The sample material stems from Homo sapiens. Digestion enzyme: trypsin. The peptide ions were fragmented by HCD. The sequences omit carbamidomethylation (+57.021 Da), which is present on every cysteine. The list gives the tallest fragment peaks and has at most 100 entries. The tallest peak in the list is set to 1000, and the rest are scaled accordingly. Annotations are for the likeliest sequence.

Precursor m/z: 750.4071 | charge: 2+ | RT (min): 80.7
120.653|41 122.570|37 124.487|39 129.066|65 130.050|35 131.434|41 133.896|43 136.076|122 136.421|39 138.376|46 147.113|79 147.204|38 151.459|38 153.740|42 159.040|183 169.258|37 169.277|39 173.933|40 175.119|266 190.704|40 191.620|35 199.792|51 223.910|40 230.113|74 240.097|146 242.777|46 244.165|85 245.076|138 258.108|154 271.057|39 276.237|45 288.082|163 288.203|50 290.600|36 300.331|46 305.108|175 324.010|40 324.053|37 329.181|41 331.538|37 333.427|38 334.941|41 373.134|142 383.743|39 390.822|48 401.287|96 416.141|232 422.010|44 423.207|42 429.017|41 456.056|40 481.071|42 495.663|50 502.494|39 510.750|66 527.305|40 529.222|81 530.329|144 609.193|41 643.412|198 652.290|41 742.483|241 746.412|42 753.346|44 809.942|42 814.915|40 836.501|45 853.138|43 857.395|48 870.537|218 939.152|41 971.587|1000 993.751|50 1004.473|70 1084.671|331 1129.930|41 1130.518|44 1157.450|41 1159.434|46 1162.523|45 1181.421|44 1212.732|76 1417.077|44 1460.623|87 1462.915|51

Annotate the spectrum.
175.12: y1 +R
288.20: y2 +L
401.29: y3 +L
530.33: y4 +E
643.41: y5 +L
742.48: y6 +V
870.54: y7 +Q
971.59: y8 +T
1084.67: y9 +I
1212.73: y10 +Q
159.04: b1 +[Carbamyl]-D
288.08: b2 +E
416.14: b3 +Q
529.22: b4 +I
857.40: b7 +TQV
230.11: int. TQ
240.10: int. EQ-H2O
258.11: int. EQ
329.18: int. TQV

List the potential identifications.
  [Carbamyl]-DEQITQVLELLR | secure

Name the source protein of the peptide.
GTPase IMAP family member 8 (GIMAP8, Q8ND71), residues 176 to 187.

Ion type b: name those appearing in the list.
b1, b2, b3, b4 and b7.